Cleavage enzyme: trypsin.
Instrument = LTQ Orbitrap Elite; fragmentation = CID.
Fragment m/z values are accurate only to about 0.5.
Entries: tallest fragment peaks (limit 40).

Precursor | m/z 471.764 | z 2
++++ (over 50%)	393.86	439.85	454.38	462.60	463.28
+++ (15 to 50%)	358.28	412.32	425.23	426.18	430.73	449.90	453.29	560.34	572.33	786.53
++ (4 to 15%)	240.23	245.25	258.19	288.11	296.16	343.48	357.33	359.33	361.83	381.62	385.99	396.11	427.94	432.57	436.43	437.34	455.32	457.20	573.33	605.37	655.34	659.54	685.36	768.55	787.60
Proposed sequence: GVTLM(ox)HIR
Assignment confidence: very strong, 99%
Competing matches: nothing close
Intensity explained: 31% | Bond coverage: 6 of 7 | Residues the ladder does not order: G1-V2
Assigned peaks: 240.23 (b3-H2O) | 258.19 (b3) | 288.11 (y2) | 343.48 (y5^2) | 393.86 (y6^2) | 425.23 (y3) | 462.60 (precursor-H2O^2) | 572.33 (y4) | 655.34 (b6) | 685.36 (y5) | 768.55 (b7) | 786.53 (y6) | 787.60 (y6 isotope)